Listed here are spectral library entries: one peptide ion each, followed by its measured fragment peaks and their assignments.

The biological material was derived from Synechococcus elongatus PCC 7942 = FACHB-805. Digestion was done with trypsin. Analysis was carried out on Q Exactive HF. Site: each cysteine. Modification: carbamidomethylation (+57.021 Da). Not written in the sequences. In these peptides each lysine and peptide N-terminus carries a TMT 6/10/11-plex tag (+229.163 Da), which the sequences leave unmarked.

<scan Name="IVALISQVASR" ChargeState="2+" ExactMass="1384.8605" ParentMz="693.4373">
<mz>110.072 112.087 115.087 116.071 120.081 136.076 158.093 171.113 173.150 175.119 176.160 183.113 183.149 186.153 188.160 211.144 216.098 229.167 230.170 245.124 246.156 248.181 262.151 280.220 284.197 304.162 315.166 315.260 316.162 333.188 342.269 343.254 370.268 376.276 385.289 397.281 404.779 413.783 414.328 432.257 442.323 455.828 513.360 541.392 626.444 647.347 684.433 739.529 760.432 808.550 826.560 873.515 936.609 944.553 954.619 984.537 1043.621 1156.706 1210.725 1213.732 1227.743 1228.743 1230.752 1231.751</mz>
<intensity>8 6 3 4 7 6 11 4 5 33 5 3 6 4 7 4 8 3 100 6 3 9 3 4 6 3 4 33 5 4 3 46 4 7 4 3 4 3 5 3 26 3 25 5 35 8 4 16 8 4 6 9 4 24 5 3 38 10 3 3 17 30 19 24</intensity>
<annotation>"" "imm R-NH3" "" "" "" "" "y1-NH3+" "internal VA" "" "y1+" "" "" "" "" "" "" "internal SQ" "" "intact tag" "y2-NH3+" "" "" "y2+" "" "internal VAL" "" "internal SQV" "a1+" "y3-NH3+" "y3+" "" "b1+" "" "" "" "internal VALI" "" "" "a2+" "y4+" "b2+" "" "b3+" "" "b4+" "y6+" "precursor-H2O++" "b5+" "y7+" "b6-H2O+" "b6+" "y8+" "b7-H2O+" "y9+" "b7+" "" "y10+" "" "" "" "" "" "" ""</annotation>
</scan>
ID confidence: firm, 99%

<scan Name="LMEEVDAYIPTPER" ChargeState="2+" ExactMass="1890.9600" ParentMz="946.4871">
<mz>112.087 116.071 136.076 158.092 171.113 173.150 175.119 176.160 181.097 186.153 188.160 199.108 209.092 227.103 230.170 244.129 248.181 261.091 269.124 287.135 315.260 341.182 343.254 366.178 376.276 384.188 390.133 401.215 446.300 474.295 538.262 539.339 555.288 575.343 581.305 582.287 599.315 603.338 704.385 712.399 732.380 803.455 831.448 875.460 902.473 924.976 1017.513 1061.528 1152.582 1160.597 1180.577 1289.638 1290.642 1293.662 1294.664 1418.680 1419.683 1549.721 1550.724 1663.808 1717.817 1720.830 1733.845 1734.845</mz>
<intensity>4 4 18 5 3 5 38 7 3 4 9 9 3 13 100 5 4 3 3 4 35 7 46 4 3 38 3 12 5 17 4 4 4 7 4 10 21 19 7 5 26 3 8 3 6 6 27 6 5 6 17 5 6 6 6 4 7 8 15 5 4 3 3 14</intensity>
<annotation>"imm R-NH3" "" "imm Y" "y1-NH3+" "internal PT-CO" "" "y1+" "" "internal PT-H2O" "" "" "internal PT" "internal PE-H2O" "internal PE" "intact tag" "" "" "internal ME" "" "y2-NH3+" "a1+" "" "b1+" "" "" "y3-NH3+" "internal MEE" "y3+" "a2+" "b2+" "" "" "" "a3+" "y5-H2O+" "y5-NH3+" "y5+" "b3+" "a4+" "y6+" "b4+" "a5+" "b5+" "y7+" "" "" "b7+" "y9+" "a8+" "y10+" "b8+" "y11+" "y11+ isotope" "b9+" "b9+ isotope" "y12+" "y12+ isotope" "y13+" "y13+ isotope" "" "" "" "" ""</annotation>
</scan>
ID confidence: firm, 98%

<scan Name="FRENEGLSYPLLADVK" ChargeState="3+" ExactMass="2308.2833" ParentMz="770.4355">
<mz>112.087 120.081 136.076 158.093 173.150 175.119 176.160 183.149 188.160 211.144 230.170 247.197 248.181 276.134 286.151 314.135 330.234 343.254 358.229 376.276 433.219 475.344 481.749 515.331 524.293 538.291 542.350 567.809 572.802 581.807 590.371 649.341 654.333 656.438 661.408 663.338 671.356 711.864 742.392 745.891 761.903 768.407 774.492 775.367 868.468 869.471 884.503 885.505 959.486 976.493 977.496 984.499 984.628 1162.604 1164.586 1181.595 1182.599 1197.685 1297.674 1325.669 1381.694 1382.694 1384.704 1385.703</mz>
<intensity>6 26 23 7 11 36 14 14 7 15 100 15 8 5 7 6 51 7 74 22 5 28 6 7 6 6 9 6 9 17 14 12 6 6 22 12 16 7 7 8 9 6 12 10 22 36 6 6 6 6 10 5 8 6 5 18 71 6 14 6 12 21 14 18</intensity>
<annotation>"imm R-NH3" "imm F" "imm Y" "" "" "" "" "" "" "" "intact tag" "" "" "" "" "" "" "" "" "y1+" "" "y2+" "b6++" "b2-H2O+" "" "b7++" "" "" "b8-H2O++" "b8++" "y3+" "" "b9-H2O++" "" "y4+" "b9++" "" "b10++" "" "" "" "b11++" "y5+" "" "" "" "" "" "" "" "" "" "y7+" "b8+" "" "" "" "" "a9+" "b9+" "" "" "" ""</annotation>
</scan>
ID confidence: firm, 99%

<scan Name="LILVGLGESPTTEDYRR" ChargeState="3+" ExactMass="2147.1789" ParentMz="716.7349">
<mz>112.087 120.081 136.076 157.097 171.113 173.150 175.119 176.160 186.153 187.072 188.160 227.175 228.134 229.167 230.170 247.645 248.181 315.259 338.182 343.254 376.276 400.276 428.343 433.297 456.338 477.257 485.365 494.284 513.360 519.254 532.366 561.356 562.770 569.422 589.387 632.433 660.427 668.490 708.443 725.512 774.468 817.513 838.596 845.509 863.392 895.617 902.530 921.535 923.420 973.603 1001.598 1020.475 1024.658 1034.620 1058.621 1076.630 1090.633 1091.641 1204.725 1258.744 1275.762 1276.761 1278.772 1279.769</mz>
<intensity>4 3 3 3 6 5 18 6 3 4 6 3 3 6 100 13 3 33 5 45 13 30 3 36 18 4 17 6 34 5 6 3 7 26 20 9 26 11 7 22 41 5 4 10 3 5 15 29 3 6 11 4 3 7 5 4 3 34 11 3 24 37 22 22</intensity>
<annotation>"imm R-NH3" "" "imm Y" "" "" "" "y1+" "" "" "" "" "" "internal GLG" "" "intact tag" "y3++" "" "a1+" "" "b1+" "" "" "a2+" "" "b2+" "y3-NH3+" "" "y3+" "" "y8++" "" "" "y9++" "b3+" "" "" "" "b4+" "" "b5+" "" "" "b6+" "" "" "b7+" "" "" "y7-NH3+" "" "" "y8-NH3+" "b8+" "" "" "" "" "" "" "" "" "" "" ""</annotation>
</scan>
ID confidence: firm, 99%

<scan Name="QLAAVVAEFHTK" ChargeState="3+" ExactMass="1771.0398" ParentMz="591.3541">
<mz>110.072 112.087 120.081 136.076 143.118 166.114 171.113 173.150 175.119 176.160 188.160 201.087 211.350 230.170 239.114 240.098 248.181 257.140 268.108 271.679 273.212 285.135 298.690 301.207 307.197 307.695 330.234 331.220 356.732 358.229 372.224 372.245 376.276 381.229 386.297 406.266 414.292 433.297 447.313 459.313 471.313 475.345 477.324 487.308 489.360 519.313 520.866 542.350 560.397 585.393 596.372 613.387 631.434 684.462 712.456 719.393 761.452 770.534 811.524 866.461 882.561 890.496 961.533 1011.604</mz>
<intensity>82 4 72 29 8 14 9 4 25 5 5 8 13 66 7 4 14 4 5 6 5 14 27 15 7 14 6 5 13 22 6 6 69 4 5 8 9 7 26 7 23 4 85 9 4 7 12 41 8 5 10 100 5 8 86 20 12 12 26 8 15 5 7 15</intensity>
<annotation>"imm H" "" "imm F" "" "internal AV-CO" "" "internal AV" "" "" "" "" "internal AE" "" "intact tag" "internal HT" "" "" "internal FH-CO" "" "" "" "internal FH" "y3-H2O++" "" "" "y3++" "a1+" "" "" "b1+" "y4-H2O++" "" "y1+" "y4++" "" "" "" "" "" "y2-H2O+" "b2+" "" "y2+" "" "" "" "" "b3+" "" "a4+" "y3-H2O+" "b4+" "" "a5+" "b5+" "" "y4+" "" "b6+" "" "b7+" "y5+" "y6+" "b8+"</annotation>
</scan>
ID confidence: firm, 99%